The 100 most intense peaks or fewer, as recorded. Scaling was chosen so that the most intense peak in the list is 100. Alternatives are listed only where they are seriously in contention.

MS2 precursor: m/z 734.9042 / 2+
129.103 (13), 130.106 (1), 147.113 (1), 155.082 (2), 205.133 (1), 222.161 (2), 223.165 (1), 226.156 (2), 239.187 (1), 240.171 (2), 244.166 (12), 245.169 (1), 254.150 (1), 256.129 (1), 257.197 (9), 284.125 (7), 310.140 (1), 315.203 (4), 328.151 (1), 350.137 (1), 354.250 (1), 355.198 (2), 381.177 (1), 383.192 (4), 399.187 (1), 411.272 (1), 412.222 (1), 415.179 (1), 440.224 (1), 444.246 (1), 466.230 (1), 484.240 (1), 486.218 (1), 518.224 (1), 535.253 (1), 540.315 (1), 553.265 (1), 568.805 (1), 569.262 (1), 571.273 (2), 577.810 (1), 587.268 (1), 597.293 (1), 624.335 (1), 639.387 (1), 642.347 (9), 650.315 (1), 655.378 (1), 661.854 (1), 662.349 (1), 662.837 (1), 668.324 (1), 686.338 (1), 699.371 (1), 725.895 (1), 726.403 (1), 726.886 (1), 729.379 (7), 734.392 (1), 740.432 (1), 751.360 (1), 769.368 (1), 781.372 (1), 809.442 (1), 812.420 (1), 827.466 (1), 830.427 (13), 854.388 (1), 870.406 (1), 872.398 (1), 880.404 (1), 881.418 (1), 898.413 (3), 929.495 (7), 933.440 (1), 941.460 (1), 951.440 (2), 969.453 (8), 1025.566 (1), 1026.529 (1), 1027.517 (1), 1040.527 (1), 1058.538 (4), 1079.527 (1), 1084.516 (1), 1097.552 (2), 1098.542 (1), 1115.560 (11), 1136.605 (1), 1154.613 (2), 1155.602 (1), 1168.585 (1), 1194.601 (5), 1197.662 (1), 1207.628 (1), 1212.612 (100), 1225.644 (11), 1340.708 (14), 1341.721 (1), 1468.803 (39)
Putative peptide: KKPGEVTSPTEAPK - 99%
Modified residues: none | Formula: C64H109N17O22 | Calculated mass: 1467.7933 Da | Precursor mass error: +0.4 ppm | Cleavages seen: 12 of 13 | From protein: Protein argonaute-2-like (LOC113497680, A0A7E5VYF7) | Residues: 136-149 | Residues the ladder does not order: P9-T10
Peak annotations:
y12: 1212.61
p: 1468.80
y13: 1340.71
y1-H2O: 129.10
y8: 830.43
y2: 244.17
y11: 1115.56
b12: 1225.64
b2: 257.20
y6: 642.35
internal PGE: 284.13
y9: 929.50
y7: 729.38
y12-H2O: 1194.60
internal PGEV: 383.19
y10: 1058.54
y3: 315.20
internal PGEVTS: 571.27
b2-NH3: 240.17
y2-H2O: 226.16
y11-H2O: 1097.55
b11: 1154.61
internal PG: 155.08
y1: 147.11
b2-H2O: 239.19
internal PTEA: 399.19
y2 iso1: 245.17
b12-H2O: 1207.63
b8: 827.47
internal PGEVT: 484.24
y13-NH3++: 662.35
b13++: 661.85
y11-NH3: 1098.54
y4: 444.25
p-H2O++ iso1: 726.40
b6: 639.39
b5: 540.32
p-H2O++: 725.90
y1-H2O iso1: 130.11
y6-H2O: 624.34
internal PTE: 328.15
b7: 740.43
y13 iso1: 1341.72
b11++: 577.81
y8-H2O: 812.42
y10-H2O: 1040.53
b10: 1025.57
b11-H2O++: 568.81
b3: 354.25
b4: 411.27
internal PTE-H2O: 310.14
b11-H2O: 1136.61
internal KPGE: 412.22

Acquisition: The study covers Spodoptera frugiperda and Trichoplusia ni. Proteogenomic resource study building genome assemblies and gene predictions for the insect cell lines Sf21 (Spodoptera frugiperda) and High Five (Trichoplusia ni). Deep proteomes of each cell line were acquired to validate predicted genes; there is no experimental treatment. Recorded for this sample: strain: High Five; material: cells; extract: tryptic peptides, high pH reversed-phase prefractionated; method: MaxQuant Andromeda peak list, HCD FTMS. Proteins were digested with trypsin. The peak lists were processed by MaxQuant, which moves fragments of known charge to their 1+ m/z.